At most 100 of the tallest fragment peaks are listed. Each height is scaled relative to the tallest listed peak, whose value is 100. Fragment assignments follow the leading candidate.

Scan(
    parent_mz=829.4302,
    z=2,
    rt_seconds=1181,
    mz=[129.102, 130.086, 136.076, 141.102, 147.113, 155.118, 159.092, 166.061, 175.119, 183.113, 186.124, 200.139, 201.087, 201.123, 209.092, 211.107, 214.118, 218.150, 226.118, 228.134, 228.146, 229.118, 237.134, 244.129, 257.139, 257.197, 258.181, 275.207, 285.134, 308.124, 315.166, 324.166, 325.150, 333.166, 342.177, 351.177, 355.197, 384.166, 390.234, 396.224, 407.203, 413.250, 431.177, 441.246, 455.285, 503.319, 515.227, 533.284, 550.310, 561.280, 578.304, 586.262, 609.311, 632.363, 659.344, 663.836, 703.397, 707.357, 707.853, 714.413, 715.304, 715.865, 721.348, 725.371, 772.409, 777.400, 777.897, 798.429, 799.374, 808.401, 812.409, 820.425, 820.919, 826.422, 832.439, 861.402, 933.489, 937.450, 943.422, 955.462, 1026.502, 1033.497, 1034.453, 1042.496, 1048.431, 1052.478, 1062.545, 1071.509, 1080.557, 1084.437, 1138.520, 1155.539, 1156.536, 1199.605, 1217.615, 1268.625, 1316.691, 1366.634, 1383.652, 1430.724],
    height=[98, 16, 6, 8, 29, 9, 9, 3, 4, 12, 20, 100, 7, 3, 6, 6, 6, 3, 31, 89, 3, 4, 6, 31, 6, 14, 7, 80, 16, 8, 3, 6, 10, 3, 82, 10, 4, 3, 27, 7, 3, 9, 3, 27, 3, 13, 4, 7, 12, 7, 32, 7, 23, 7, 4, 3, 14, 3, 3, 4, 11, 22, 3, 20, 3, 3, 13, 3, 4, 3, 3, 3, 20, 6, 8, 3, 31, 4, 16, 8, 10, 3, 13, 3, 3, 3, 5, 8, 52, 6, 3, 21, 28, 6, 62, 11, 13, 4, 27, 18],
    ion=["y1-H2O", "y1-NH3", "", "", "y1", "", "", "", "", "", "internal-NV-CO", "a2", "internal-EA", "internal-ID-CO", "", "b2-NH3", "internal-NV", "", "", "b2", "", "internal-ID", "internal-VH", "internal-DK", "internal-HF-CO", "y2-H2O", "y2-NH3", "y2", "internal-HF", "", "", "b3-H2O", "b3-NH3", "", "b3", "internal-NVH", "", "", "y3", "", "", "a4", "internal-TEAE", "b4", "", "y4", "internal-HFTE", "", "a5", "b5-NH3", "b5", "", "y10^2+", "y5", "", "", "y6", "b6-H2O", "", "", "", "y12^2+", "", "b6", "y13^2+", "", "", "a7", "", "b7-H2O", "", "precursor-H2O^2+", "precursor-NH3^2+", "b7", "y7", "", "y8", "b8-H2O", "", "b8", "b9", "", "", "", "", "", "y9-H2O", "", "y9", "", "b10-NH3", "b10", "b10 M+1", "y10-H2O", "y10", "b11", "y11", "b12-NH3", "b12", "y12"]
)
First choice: NINVHFTEAEIDKK (99%)
Modified residues: none | Chemical formula: C73H116N20O24 | Calculated monoisotopic mass: 1656.8471 Da | Bond coverage: 13 of 13 | Protein match: Hypoxanthine phosphoribosyltransferase (hpt, C7G8G3) | Residues: 5-18 | Species: Roseburia intestinalis | Order not shown by the fragments: none

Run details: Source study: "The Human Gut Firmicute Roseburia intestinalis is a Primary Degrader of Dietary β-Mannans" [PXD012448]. Species sampled: Roseburia intestinalis L1-82. Protein digestion was performed with trypsin. Instrument: Q Exactive; fragmentation: HCD.